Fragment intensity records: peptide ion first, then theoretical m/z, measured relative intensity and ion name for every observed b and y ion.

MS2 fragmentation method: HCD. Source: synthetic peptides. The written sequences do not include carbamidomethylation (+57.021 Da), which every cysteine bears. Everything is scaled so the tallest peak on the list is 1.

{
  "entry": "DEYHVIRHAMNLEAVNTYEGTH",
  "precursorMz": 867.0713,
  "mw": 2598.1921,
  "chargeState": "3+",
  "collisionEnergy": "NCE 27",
  "data": [[156.077, 1.00, "y1"], [840.402, 0.16, "b14++"], [804.883, 0.14, "b13++"], [683.820, 0.14, "b11++"], [740.362, 0.09, "b12++"], [561.278, 0.09, "b9++"], [889.936, 0.08, "b15++"], [821.342, 0.07, "y7"], [545.199, 0.07, "b4"], [314.146, 0.07, "y3"], [1028.007, 0.06, "y18++"], [991.448, 0.06, "y9"], [978.473, 0.06, "y17++"], [644.267, 0.05, "b5"], [920.411, 0.05, "y8"], [626.798, 0.05, "b10++"], [1120.491, 0.05, "y10"], [245.077, 0.03, "b2"], [946.957, 0.03, "b16++"], [1143.534, 0.03, "b19++"], [443.188, 0.03, "y4"], [921.931, 0.03, "y16++"], [257.124, 0.03, "y2"], [525.759, 0.03, "b8++"], [606.252, 0.03, "y5"], [1121.549, 0.02, "b9"], [913.453, 0.02, "b7"], [707.299, 0.02, "y6"], [1096.537, 0.02, "y19++"], [757.352, 0.02, "b6"], [997.481, 0.02, "b17++"], [843.881, 0.01, "y15++"], [1050.512, 0.01, "b8"]]
}

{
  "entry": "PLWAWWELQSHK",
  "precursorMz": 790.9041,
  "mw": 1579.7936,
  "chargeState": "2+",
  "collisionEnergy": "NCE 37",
  "data": [[211.144, 1.00, "b2"], [468.261, 0.60, "b4"], [927.468, 0.57, "y7"], [371.198, 0.53, "y6++"], [371.204, 0.53, "y3"], [397.223, 0.49, "b3"], [1113.548, 0.39, "y8"], [284.172, 0.36, "y2"], [612.346, 0.31, "y5"], [1184.585, 0.30, "y9"], [741.389, 0.27, "y6"], [499.262, 0.24, "y4"], [1370.664, 0.21, "y10"], [557.277, 0.08, "y8++"], [147.113, 0.08, "y1"]]
}

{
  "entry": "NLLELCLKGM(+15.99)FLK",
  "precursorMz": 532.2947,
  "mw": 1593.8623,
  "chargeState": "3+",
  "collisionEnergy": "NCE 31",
  "data": [[684.375, 1.00, "y11++"], [627.833, 0.54, "y10++"], [563.312, 0.32, "y9++"], [228.134, 0.25, "b2"], [611.322, 0.16, "y5"], [147.113, 0.15, "y1"], [506.770, 0.12, "y8++"], [739.417, 0.08, "y6"], [341.218, 0.07, "b3"], [1012.532, 0.07, "y8"], [852.501, 0.07, "y7"], [740.917, 0.07, "y12++"], [260.197, 0.05, "y2"], [1125.616, 0.03, "y9"], [492.781, 0.02, "b8++"], [554.301, 0.02, "y4"]]
}

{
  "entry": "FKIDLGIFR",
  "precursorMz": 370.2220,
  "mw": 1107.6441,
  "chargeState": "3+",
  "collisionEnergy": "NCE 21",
  "data": [[322.187, 1.00, "y2"], [492.293, 0.69, "y4"], [435.271, 0.33, "y3"], [674.387, 0.30, "b6"], [504.282, 0.30, "b4"], [481.295, 0.10, "y8++"], [252.644, 0.10, "b4++"], [218.139, 0.09, "y3++"], [175.119, 0.08, "y1"], [276.171, 0.06, "b2"], [617.366, 0.05, "b5"], [605.377, 0.04, "y5"], [246.650, 0.04, "y4++"], [309.186, 0.03, "b5++"], [720.404, 0.03, "y6"], [161.597, 0.02, "y2++"], [337.697, 0.02, "b6++"], [389.255, 0.02, "b3"], [303.192, 0.02, "y5++"], [833.488, 0.01, "y7"], [417.248, 0.01, "y7++"], [787.471, 0.01, "b7"]]
}

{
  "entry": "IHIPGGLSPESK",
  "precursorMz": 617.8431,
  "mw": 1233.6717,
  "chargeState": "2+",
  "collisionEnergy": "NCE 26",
  "data": [[871.452, 1.00, "y9"], [364.234, 0.75, "b3"], [251.150, 0.61, "b2"], [984.536, 0.22, "y10"], [561.301, 0.07, "y11++"], [460.240, 0.05, "y4"], [774.399, 0.02, "y8"], [234.145, 0.02, "y2"], [492.772, 0.02, "y10++"], [547.272, 0.02, "y5"], [1001.541, 0.01, "b10"], [436.230, 0.01, "y9++"], [775.446, 0.01, "b8"], [717.378, 0.01, "y7"], [688.414, 0.01, "b7"], [147.113, 0.01, "y1"], [660.356, 0.01, "y6"], [1088.573, 0.01, "b11"], [518.309, 0.01, "b5"], [575.330, 0.01, "b6"]]
}

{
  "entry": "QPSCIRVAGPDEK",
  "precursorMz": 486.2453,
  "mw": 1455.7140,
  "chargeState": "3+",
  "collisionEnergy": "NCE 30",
  "data": [[616.294, 1.00, "y6"], [616.309, 1.00, "y11++"], [276.155, 0.53, "y2"], [147.113, 0.45, "y1"], [436.235, 0.34, "y8++"], [492.777, 0.32, "y9++"], [545.257, 0.30, "y5"], [572.793, 0.25, "y10++"], [715.362, 0.11, "y7"], [488.235, 0.10, "y4"], [664.835, 0.09, "y12++"], [655.812, 0.09, "b12++"], [226.119, 0.05, "b2"], [244.621, 0.03, "y4++"]]
}

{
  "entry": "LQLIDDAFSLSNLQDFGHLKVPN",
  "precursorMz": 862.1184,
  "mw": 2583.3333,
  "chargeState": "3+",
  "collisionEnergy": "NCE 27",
  "data": [[242.150, 1.00, "b2"], [355.234, 0.58, "b3"], [230.114, 0.58, "y2"], [1172.103, 0.44, "y21++"], [1059.019, 0.37, "y19++"], [1115.561, 0.33, "y20++"], [834.939, 0.24, "y15++"], [1001.505, 0.17, "y18++"], [908.473, 0.15, "y16++"], [943.992, 0.12, "y17++"], [329.182, 0.12, "y3"], [1468.754, 0.11, "y13"], [1154.595, 0.06, "y10"], [734.881, 0.06, "y13++"], [457.277, 0.06, "y4"], [1026.537, 0.05, "y9"], [1178.121, 0.05, "b21++"], [791.423, 0.05, "y14++"], [764.441, 0.05, "y7"], [468.318, 0.04, "b4"], [1064.539, 0.04, "b19++"], [698.372, 0.03, "b6"]]
}

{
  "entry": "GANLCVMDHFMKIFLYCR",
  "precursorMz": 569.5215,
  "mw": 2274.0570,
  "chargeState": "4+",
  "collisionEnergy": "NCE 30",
  "data": [[758.365, 1.00, "y5"], [830.893, 0.76, "y12++"], [880.428, 0.68, "y13++"], [960.443, 0.61, "y14++"], [498.213, 0.53, "y3"], [611.297, 0.50, "y4"], [129.066, 0.49, "b2"], [759.357, 0.43, "b13++"], [640.631, 0.37, "y14+++"], [871.449, 0.35, "y6"], [243.109, 0.31, "b3"], [707.860, 0.31, "y10++"], [765.373, 0.24, "y11++"], [587.288, 0.23, "y13+++"], [678.326, 0.21, "y15+++"], [175.119, 0.20, "y1"], [1130.585, 0.17, "y8"], [999.544, 0.14, "y7"], [639.330, 0.08, "y9++"], [1277.653, 0.07, "y9"], [565.796, 0.05, "y8++"], [554.265, 0.05, "y12+++"], [500.276, 0.05, "y7++"]]
}